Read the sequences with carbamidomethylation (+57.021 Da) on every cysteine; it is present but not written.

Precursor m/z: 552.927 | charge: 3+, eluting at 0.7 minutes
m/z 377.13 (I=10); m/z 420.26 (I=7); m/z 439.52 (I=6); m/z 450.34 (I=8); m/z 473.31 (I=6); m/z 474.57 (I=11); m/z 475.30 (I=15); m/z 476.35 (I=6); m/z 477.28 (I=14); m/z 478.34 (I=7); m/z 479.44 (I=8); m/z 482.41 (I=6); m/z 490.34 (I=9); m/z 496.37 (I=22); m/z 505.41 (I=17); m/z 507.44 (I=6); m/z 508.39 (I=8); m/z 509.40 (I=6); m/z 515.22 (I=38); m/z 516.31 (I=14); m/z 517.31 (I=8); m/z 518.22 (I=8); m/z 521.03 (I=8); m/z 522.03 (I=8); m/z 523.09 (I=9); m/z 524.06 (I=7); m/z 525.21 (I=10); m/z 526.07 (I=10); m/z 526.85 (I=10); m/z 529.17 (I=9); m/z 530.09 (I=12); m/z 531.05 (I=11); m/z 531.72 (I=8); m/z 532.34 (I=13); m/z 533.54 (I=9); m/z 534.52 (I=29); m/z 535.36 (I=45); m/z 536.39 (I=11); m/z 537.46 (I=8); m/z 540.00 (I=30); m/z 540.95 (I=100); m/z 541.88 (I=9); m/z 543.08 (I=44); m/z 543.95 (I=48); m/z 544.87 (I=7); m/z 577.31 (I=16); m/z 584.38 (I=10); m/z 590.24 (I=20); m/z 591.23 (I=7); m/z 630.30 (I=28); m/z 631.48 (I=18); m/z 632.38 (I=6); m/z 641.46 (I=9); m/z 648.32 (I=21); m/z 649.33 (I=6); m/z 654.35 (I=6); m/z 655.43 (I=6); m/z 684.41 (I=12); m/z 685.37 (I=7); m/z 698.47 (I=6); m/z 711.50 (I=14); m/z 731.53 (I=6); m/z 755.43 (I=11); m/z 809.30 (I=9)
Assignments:
* 377.13 = y3
* 475.30 = y9^2
* 490.34 = y4
* 505.41 = b9^2
* 526.07 = y10^2
* 540.95 = b10^2
* 577.31 = y5
* 584.38 = b11^2
* 590.24 = b5-NH3 or y11^2
* 630.30 = y6-H2O
* 648.32 = y6
* 649.33 = y6 isotope
* 755.43 = y14^2
Candidates:
1. M[Oxidation]ETTQTSTIASIDSR (confidence 99%)
Elemental formula: C65H113N19O29S
Bond coverage: 7 of 14
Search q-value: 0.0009
Order not shown by the fragments: E2-Q5, S7-I9, D13-R15

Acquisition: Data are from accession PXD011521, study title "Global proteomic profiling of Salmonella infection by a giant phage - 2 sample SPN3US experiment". The protease here was trypsin. What were the spectra measured on? LTQ Orbitrap Velos. MS2 resolution: low (0.5 m/z tolerance).